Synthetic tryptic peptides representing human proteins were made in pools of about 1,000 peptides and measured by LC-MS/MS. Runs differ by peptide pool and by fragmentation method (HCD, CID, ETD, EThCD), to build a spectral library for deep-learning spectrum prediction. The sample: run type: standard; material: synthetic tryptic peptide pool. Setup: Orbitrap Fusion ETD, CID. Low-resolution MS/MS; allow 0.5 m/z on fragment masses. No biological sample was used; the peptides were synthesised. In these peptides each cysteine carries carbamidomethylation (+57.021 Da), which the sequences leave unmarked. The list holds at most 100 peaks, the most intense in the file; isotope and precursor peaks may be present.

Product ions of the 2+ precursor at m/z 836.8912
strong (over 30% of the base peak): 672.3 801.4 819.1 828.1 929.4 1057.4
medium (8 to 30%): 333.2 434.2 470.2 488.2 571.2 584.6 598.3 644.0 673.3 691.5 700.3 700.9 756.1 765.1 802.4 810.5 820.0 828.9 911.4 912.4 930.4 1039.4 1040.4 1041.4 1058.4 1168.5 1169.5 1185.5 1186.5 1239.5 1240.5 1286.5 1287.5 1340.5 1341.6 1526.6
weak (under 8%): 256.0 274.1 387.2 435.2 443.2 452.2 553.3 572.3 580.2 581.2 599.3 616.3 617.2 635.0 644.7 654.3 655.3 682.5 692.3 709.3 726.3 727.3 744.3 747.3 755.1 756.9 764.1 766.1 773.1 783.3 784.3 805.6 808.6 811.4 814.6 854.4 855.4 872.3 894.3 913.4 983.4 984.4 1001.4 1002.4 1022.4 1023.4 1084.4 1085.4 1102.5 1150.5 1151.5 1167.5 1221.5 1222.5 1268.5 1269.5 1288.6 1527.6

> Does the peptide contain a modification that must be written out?
No, there is none to report.

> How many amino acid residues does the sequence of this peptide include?
15 residues.

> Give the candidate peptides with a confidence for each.
GSELTQQQETHTGEK
Confidence: 0.99
Other contenders: none

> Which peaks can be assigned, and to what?
333.2: y3
434.2: y4
571.2: y5
672.3: y6
801.4: y7
929.4: y8
1057.4: y9
1185.5: y10
1286.5: y11
644.0: y11 2+
700.3: y12 2+
765.1: y13 2+
274.1: b3
387.2: b4
488.2: b5
616.3: b6
744.3: b7
872.3: b8
1001.4: b9
1102.5: b10
1239.5: b11
1340.5: b12
1526.6: b14
553.3: y5-H2O
654.3: y6-H2O
783.3: y7-H2O
911.4: y8-H2O
912.4: y8-NH3
1039.4: y9-H2O
1040.4: y9-NH3
1167.5: y10-H2O
1168.5: y10-NH3
1268.5: y11-H2O
1269.5: y11-NH3
256.0: b3-H2O
470.2: b5-H2O
598.3: b6-H2O
726.3: b7-H2O
854.4: b8-H2O
983.4: b9-H2O
1084.4: b10-H2O
1221.5: b11-H2O
828.1: precursor-H2O 2+
435.2: y4 isotope
572.3: y5 isotope
673.3: y6 isotope
802.4: y7 isotope
913.4: y8-NH3 isotope
930.4: y8 isotope
1002.4: b9 isotope
1041.4: y9-NH3 isotope
1058.4: y9 isotope
1169.5: y10-NH3 isotope
1186.5: y10 isotope
1240.5: b11 isotope
1287.5: y11 isotope
1341.6: b12 isotope
1527.6: b14 isotope

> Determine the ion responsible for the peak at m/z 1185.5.
The ion y10 gives the peak at m/z 1185.5; it corresponds to the last 10 residues (QQQETHTGEK), charge 1+.

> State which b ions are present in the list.
b3, b4, b5, b6, b7, b8, b9, b10, b11, b12 and b14.